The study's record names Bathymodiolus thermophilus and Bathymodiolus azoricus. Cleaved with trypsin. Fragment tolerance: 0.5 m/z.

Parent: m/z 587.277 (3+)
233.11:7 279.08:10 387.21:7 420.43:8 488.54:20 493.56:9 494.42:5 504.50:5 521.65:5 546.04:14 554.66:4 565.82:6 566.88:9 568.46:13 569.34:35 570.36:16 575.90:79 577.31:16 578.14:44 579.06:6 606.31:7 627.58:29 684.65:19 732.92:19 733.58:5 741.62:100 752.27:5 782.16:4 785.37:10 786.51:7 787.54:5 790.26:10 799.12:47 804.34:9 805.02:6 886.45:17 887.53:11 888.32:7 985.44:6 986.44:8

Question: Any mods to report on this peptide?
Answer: No, none to report.

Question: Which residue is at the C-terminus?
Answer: Lysine, i.e. K.

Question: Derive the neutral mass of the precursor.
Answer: (m/z − 1.00728) × 3 = 1758.809 Da.

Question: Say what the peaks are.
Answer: 741.62 -> y13++, 799.12 -> y14++, 627.58 -> y11++, 488.54 -> y9++, 684.65 -> y12++, 546.04 -> y10++, 279.08 -> b2, 785.37 -> b6, 521.65 -> b9++, 504.50 -> y4

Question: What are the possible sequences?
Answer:
1. YDNNYDGTVVDKQTK (prob. 99%)

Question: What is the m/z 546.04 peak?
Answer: The peak at m/z 546.04 is the ion y10++, which here means the last 10 residues (DGTVVDKQTK), charge 2+.

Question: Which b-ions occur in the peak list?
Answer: b2, b6 and b9.

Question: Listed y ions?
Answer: y4, y9, y10, y11, y12, y13 and y14.

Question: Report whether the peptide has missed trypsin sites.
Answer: Total missed: 1 (after K12).